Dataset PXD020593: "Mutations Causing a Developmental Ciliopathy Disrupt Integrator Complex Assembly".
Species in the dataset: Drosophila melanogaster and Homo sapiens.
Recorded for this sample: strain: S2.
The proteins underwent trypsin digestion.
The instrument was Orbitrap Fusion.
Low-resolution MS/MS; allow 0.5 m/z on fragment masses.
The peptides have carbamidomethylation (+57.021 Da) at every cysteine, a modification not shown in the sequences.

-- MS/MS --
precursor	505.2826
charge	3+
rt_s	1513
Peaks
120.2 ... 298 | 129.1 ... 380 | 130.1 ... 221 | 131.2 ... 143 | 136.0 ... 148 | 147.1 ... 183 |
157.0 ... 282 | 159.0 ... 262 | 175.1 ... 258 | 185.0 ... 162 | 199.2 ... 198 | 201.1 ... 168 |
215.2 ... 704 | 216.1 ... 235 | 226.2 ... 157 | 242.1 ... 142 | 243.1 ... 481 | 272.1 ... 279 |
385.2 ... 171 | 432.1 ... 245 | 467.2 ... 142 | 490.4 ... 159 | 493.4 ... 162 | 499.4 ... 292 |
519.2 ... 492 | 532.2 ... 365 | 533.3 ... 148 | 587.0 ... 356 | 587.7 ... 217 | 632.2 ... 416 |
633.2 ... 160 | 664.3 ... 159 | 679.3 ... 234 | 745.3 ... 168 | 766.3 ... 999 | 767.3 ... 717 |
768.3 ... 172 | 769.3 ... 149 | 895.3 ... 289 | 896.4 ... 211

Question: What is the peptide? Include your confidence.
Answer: {"AISQAAQVLLSGAER": "99%"}

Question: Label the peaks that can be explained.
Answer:
175.1,y1 +R
432.1,y4 +GAE
519.2,y5 +S
632.2,y6 +L
745.3,y7 +L
185.0,b2 +AI
272.1,b3 +S
385.2,b8++
157.0,y1-H2O or a2
499.4,precursor-H2O+++
633.2,y6 isotope